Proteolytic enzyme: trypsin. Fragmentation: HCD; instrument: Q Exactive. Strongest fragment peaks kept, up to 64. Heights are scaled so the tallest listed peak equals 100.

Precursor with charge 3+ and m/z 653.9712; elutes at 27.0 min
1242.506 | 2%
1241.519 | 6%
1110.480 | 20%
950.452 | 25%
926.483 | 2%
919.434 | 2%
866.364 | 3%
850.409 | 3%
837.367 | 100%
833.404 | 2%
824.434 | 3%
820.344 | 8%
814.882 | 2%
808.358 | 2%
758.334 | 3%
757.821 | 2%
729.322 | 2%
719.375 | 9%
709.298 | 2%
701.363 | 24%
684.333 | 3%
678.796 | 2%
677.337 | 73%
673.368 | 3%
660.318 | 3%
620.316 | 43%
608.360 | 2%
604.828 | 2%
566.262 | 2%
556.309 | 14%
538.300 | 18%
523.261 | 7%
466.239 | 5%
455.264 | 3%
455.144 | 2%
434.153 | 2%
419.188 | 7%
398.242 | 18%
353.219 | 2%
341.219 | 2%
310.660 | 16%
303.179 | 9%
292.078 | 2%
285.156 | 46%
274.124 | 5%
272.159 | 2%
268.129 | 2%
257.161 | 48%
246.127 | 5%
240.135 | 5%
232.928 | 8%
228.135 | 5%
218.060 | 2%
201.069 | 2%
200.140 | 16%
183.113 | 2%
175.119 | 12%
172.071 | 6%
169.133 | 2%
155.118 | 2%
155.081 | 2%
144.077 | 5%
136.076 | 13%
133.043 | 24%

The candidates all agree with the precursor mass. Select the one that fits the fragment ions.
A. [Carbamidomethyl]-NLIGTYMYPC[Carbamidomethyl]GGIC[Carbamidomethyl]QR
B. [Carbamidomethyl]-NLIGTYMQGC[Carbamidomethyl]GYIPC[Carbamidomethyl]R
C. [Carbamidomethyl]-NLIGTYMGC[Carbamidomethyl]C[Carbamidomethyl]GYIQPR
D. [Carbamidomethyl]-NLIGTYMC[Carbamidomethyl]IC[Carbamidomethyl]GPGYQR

It's D: [Carbamidomethyl]-NLIGTYMC[Carbamidomethyl]IC[Carbamidomethyl]GPGYQR. Matched b and y ions: 11 for A, 10 for B, 11 for C and 19 for D.

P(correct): 0.90
Peak annotations:
837.367,y7
677.337,y6
257.161,a2
285.156,b2
620.316,y5
950.452,y8
133.043,immonium C(cam)
701.363,b6-H2O
1110.480,y9
538.300,b5-H2O
398.242,b3
310.660,y5++
556.309,b5
136.076,immonium Y
175.119,y1
719.375,b6
303.179,y2
820.344,y7-NH3
419.188,y7++
523.261,y4
172.071,b1
1241.519,y10
144.077,a1
246.127,internal C[Carbamidomethyl]I-CO
466.239,y3
274.124,internal C[Carbamidomethyl]I
455.264,b4
850.409,b7
660.318,y6-NH3
218.060,internal C[Carbamidomethyl]G
455.144,internal YMC[Carbamidomethyl]
292.078,internal MC[Carbamidomethyl]
434.153,internal C[Carbamidomethyl]IC[Carbamidomethyl]
268.129,b2-NH3
272.159,internal IGT
155.081,internal GP